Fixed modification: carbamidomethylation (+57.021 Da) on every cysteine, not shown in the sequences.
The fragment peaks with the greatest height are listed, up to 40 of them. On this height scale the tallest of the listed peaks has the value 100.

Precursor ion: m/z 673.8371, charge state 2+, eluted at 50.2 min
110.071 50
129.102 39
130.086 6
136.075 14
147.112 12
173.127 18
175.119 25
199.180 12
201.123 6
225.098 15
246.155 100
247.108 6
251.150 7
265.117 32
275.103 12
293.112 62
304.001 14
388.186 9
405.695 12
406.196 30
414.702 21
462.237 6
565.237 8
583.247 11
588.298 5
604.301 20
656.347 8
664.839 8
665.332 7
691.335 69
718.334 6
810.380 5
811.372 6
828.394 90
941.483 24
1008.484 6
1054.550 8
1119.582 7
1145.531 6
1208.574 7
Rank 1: EYLIHSSVGDAR
Confidence in the match: 0.99
Not ruled out: n/a
Modifications: none; Bond coverage: 7 of 11; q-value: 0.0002; Order not shown by the fragments: E1-Y2, S7-D10
Assignments:
110.071 50 imm(H)
129.102 39 n/a
130.086 6 n/a
136.075 14 imm(Y)
147.112 12 n/a
173.127 18 n/a
175.119 25 y1
199.180 12 n/a
201.123 6 n/a
225.098 15 int HS
246.155 100 y2
247.108 6 n/a
251.150 7 int IH
265.117 32 a2
275.103 12 b2-H2O
293.112 62 b2
304.001 14 n/a
388.186 9 b3-H2O
405.695 12 y8-H2O^2
406.196 30 b3
414.702 21 y8^2
462.237 6 y9-H2O^2
565.237 8 n/a
583.247 11 n/a
588.298 5 n/a
604.301 20 y6
656.347 8 n/a
664.839 8 n/a
665.332 7 n/a
691.335 69 y7
718.334 6 n/a
810.380 5 y8-H2O
811.372 6 y8-NH3
828.394 90 y8
941.483 24 y9
1008.484 6 n/a
1054.550 8 n/a
1119.582 7 n/a
1145.531 6 n/a
1208.574 7 n/a

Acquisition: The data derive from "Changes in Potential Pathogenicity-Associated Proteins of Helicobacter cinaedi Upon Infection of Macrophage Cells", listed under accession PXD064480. The sample analysed here came from Helicobacter cinaedi CCUG 18818 = ATCC BAA-847. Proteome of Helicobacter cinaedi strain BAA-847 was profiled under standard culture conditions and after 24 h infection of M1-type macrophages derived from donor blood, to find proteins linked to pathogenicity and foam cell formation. Protease used: trypsin. The data come from Q Exactive HF.